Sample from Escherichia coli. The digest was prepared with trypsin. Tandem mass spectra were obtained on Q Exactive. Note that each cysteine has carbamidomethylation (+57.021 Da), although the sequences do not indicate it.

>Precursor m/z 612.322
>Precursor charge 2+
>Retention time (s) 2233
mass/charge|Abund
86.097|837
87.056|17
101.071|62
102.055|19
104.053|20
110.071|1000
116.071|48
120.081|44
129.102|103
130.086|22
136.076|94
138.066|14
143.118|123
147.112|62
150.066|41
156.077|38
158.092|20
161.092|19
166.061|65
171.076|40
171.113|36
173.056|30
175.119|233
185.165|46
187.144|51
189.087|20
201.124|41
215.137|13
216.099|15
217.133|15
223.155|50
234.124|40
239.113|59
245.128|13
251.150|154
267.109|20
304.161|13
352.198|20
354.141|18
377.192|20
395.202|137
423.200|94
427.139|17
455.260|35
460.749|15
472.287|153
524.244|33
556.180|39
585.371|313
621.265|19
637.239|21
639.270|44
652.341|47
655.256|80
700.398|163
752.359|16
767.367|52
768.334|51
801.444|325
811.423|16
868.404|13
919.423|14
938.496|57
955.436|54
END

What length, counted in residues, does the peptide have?
Its length is 11 residues.

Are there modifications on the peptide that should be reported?
The answer is no.

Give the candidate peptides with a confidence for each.
GDLHTDLPSIR (confidence 99%)

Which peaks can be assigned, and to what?
110.07	imm H
86.10	imm L/I
801.44	y(7)+
585.37	y(5)+
175.12	y(1)+
700.40	y(6)+
251.15	int LH
472.29	y(4)+
395.20	a(4)+
423.20	b(4)+
239.11	int HT
938.50	y(8)+
223.16	int LH-CO
639.27	b(6)+
201.12	int SI
455.26	y(4)-NH3+
524.24	b(5)+
173.06	b(2)+
352.20	int LHT
158.09	y(1)-NH3+
621.27	b(6)-H2O+
354.14	int HTD
752.36	b(7)+
460.75	y(8)-H2O++

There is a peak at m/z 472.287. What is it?
You are looking at y(4)+ at m/z 472.287, which corresponds to the last 4 residues (PSIR), charge 1+.

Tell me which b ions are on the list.
b2, b4, b5, b6 and b7.

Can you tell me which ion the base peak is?
Peak m/z 110.071 -> imm H: the immonium ion of histidine.